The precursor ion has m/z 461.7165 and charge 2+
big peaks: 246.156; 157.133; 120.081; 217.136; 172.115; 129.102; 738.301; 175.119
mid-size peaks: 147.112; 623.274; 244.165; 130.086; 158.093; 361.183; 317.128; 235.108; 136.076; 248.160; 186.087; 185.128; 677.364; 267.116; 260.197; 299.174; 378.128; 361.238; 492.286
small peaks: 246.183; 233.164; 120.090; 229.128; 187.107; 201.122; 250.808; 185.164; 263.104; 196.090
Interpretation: ALDFDDAR
Confidence in the match: near certain
Next best: n/a
Backbone bonds with an ion: 5 of 7; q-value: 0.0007; Source protein: Arsenate reductase (PMI1569, B4EY83); Residues: 51-58; Organism: Proteus mirabilis; Neutral mass: 921.418 Da
Peak identities:
mz,ion
120.081,immonium F
157.133,a2+
158.093,y1-NH3+
175.119,y1+
185.128,b2+
229.128,y2-NH3+
235.108,int DF-CO
246.156,y2+
263.104,int DF
361.183,y3+
378.128,int DFD
623.274,y5+
738.301,y6+

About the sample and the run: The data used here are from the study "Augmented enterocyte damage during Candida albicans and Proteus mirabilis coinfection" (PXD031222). The study's record names Candida albicans and Proteus mirabilis HI4320. The digestion used trypsin. Measured on Q Exactive HF.